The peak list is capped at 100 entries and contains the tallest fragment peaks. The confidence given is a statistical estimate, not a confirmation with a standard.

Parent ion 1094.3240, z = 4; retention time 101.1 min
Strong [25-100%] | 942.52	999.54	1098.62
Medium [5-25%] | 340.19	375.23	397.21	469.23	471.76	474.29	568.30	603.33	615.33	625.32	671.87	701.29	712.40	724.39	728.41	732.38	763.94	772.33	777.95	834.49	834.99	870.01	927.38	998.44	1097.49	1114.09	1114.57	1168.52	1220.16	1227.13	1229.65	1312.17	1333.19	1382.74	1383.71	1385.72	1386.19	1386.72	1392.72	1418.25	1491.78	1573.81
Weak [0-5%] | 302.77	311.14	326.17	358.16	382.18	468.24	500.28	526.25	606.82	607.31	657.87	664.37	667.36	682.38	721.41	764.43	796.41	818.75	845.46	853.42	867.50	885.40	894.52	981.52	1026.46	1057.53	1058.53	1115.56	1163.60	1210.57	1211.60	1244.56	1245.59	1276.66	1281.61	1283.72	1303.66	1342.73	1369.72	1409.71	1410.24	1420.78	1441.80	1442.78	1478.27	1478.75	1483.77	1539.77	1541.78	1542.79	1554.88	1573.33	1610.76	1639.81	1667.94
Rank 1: LVPLEQTIK[+57.0215]GFSAILAGDYDHLPEVAFYMVGPIEEVVEK
Certainty: 0.65
Annotation:
| m/z | ion |
|---|---|
| 311.14 | FY internal |
| 326.17 | PEV internal |
| 340.19 | PLE internal |
| 358.16 | EEV internal |
| 375.23 | y3 |
| 382.18 | AFY internal |
| 397.21 | PEVA internal |
| 468.24 | PLEQ internal |
| 469.23 | PIEE internal |
| 471.76 | y8++ |
| 474.29 | y4 |
| 500.28 | y9++ |
| 568.30 | PIEEV internal |
| 603.33 | y5 |
| 606.82 | y11-NH3++ |
| 615.33 | y11++ |
| 667.36 | PIEEVV internal |
| 682.38 | PLEQTI internal |
| 712.40 | b13-H2O++ |
| 721.41 | b13++ |
| 732.38 | y6 |
| 764.43 | b7-NH3 |
| 777.95 | b14++ |
| 834.49 | b15++ |
| 834.99 | b15++ M+1 |
| 845.46 | y7 |
| 870.01 | b16++ |
| 894.52 | b8 |
| 942.52 | y8 |
| 981.52 | y9-H2O |
| 999.54 | y9 |
| 1098.62 | y10 |
| 1163.60 | b21++ |
| 1220.16 | b22++ |
| 1229.65 | y11 |
| 1281.61 | y22-NH3++ |
| 1283.72 | b11 |
| 1333.19 | b24++ |
| 1382.74 | b25++ |
| 1392.72 | y12 |
| 1409.71 | b26-NH3++ |
| 1418.25 | b26++ |
| 1441.80 | b13 |
| 1491.78 | b27++ |
| 1539.77 | y13 |
| 1554.88 | b14 |
| 1573.33 | b28++ |
| 1639.81 | y30-NH3++ |
| 1667.94 | b15 |

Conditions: The sample was obtained from Drosophila melanogaster. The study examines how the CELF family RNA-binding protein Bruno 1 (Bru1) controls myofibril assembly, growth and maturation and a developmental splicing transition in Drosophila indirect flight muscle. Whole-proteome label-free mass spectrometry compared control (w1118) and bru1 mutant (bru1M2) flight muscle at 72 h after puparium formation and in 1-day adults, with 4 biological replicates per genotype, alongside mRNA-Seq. Experimental condition: material: flight muscle. The proteins were cleaved with trypsin. Fragmentation: HCD; instrument: Q Exactive HF.